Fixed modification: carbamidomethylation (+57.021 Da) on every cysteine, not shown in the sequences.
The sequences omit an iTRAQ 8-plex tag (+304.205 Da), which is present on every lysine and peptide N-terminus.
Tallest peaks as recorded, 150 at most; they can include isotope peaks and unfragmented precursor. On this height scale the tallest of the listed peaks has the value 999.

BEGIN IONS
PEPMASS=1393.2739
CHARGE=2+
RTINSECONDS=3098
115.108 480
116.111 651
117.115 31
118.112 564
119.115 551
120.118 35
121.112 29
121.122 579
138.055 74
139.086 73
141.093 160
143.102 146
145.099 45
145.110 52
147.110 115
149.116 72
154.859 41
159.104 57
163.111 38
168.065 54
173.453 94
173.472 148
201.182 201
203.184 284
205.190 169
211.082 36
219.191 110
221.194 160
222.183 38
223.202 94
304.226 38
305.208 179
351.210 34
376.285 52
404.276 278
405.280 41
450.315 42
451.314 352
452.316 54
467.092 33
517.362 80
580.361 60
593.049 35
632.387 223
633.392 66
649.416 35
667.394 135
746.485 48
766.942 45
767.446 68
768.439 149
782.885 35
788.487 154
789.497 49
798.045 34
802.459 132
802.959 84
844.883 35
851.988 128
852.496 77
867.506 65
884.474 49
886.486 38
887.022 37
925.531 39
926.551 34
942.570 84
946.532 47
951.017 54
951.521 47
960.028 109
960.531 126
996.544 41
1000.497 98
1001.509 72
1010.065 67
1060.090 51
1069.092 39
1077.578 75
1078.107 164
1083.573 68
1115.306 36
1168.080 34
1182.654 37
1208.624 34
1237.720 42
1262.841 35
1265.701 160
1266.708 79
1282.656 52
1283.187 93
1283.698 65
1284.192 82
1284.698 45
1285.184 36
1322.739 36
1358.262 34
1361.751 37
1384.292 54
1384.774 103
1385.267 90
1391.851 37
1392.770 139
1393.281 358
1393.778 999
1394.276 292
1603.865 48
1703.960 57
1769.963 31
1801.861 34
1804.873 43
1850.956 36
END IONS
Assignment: VLDRPGPPEGPLAVSEVTSEK (99%)
PTMs: only the fixed ones; Elemental formula: C109[13C]14H205N31[15N]2O39; Precursor mass error: -5.4 ppm; Share of listed intensity explained: 65%; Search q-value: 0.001; Measured neutral mass: 2784.533 Da
Assigned peaks: {"115.108": "tag reporter", "116.111": "tag reporter", "117.115": "tag reporter", "118.112": "tag reporter", "119.115": "tag reporter", "120.118": "tag reporter", "121.112": "tag reporter", "121.122": "tag reporter", "376.285": "a1", "404.276": "b1", "405.280": "b1 M+1", "451.314": "y1", "452.316": "y1 M+1", "517.362": "b2", "580.361": "y2", "632.387": "b3", "633.392": "b3 M+1", "667.394": "y3", "766.942": "b12^2", "767.446": "b12^2 M+1", "768.439": "y4", "788.487": "b4", "789.497": "b4 M+1", "802.459": "b13^2", "802.959": "b13^2 M+1", "851.988": "b14^2", "852.496": "b14^2 M+1", "867.506": "y5", "886.486": "b15-H2O^2", "925.531": "b6-NH3", "942.570": "b6", "951.017": "y16^2", "951.521": "y16^2 M+1", "960.028": "b16^2", "960.531": "b16^2 M+1", "996.544": "y6", "1060.090": "b18^2", "1069.092": "y18-NH3^2", "1077.578": "y18^2", "1083.573": "y7", "1182.654": "y8", "1237.720": "a9", "1265.701": "b9", "1266.708": "b9 M+1", "1322.739": "b10", "1384.292": "prec-H2O^2", "1384.774": "prec-NH3^2", "1385.267": "prec-NH3^2 M+1", "1393.281": "prec^2", "1393.778": "prec^2 M+1", "1394.276": "prec^2 M+2"}

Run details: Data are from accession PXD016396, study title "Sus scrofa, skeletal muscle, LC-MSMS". Sample: Sus scrofa domesticus. Sample conditions: run type: fraction series; strain: Duroc x Landrace x Large White crossbred; material: longissimus dorsi skeletal muscle; multiplexed diets: control (1.31% lysine), lysine deficiency (0.83% lysine), lysine rescue, pooled reference; fraction: 12. Proteins were subjected to digestion with trypsin. Fragment spectra were generated by HCD and measured on Orbitrap Fusion.